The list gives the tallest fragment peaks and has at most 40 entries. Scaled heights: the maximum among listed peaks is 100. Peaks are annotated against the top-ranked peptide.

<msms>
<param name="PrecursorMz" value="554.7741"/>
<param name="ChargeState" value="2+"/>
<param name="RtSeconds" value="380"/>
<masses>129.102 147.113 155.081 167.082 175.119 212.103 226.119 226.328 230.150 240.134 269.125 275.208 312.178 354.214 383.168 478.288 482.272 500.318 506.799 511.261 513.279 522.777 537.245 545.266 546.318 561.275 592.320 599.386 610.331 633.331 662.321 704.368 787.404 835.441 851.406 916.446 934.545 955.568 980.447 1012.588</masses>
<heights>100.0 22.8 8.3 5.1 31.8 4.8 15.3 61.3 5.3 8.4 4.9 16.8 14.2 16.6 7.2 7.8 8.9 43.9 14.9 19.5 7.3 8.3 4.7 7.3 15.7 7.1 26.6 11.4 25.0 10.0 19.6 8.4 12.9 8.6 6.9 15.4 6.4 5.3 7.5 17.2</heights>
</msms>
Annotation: [(175.119, "y1"), (916.446, "y9-CH4SO"), (787.404, "y8-CH4SO"), (633.331, "y6"), (704.368, "y7"), (240.134, "b2-H2O"), (522.777, "parent-CH4SO(2+)"), (980.447, "y9"), (851.406, "y8"), (230.150, "a2")]
Proposed peptide: KEM(ox)ASGVNTR (prob. 90%)
Molecular formula: C43H77N15O17S | Monoisotopic mass: 1107.5343 Da | Precursor mass error: -0.6 ppm | Bonds covered: 5 of 9 | Protein: V-type proton ATPase 116 kDa subunit a 1 (Atp6v0a1, P25286) | Location: 255-264 | Precursor neutral mass: 1107.534 Da

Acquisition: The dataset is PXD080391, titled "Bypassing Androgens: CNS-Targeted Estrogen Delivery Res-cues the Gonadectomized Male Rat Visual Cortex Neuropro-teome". Sample organism: Rattus norvegicus. Visual cortex homogenized in 8 M urea, reduced, alkylated, trypsin digested, C18 cleanup; nanoLC on PepMap Neo C18 with Orbitrap Exploris 480, positive mode, DDA (90 min gradient) and DIA (60 min, variable 8 m/z windows). The sample: strain: Brown Norway; material: visual cortex; treatment: orchiectomy. Digested with trypsin. Analysis was carried out on Orbitrap Exploris 480.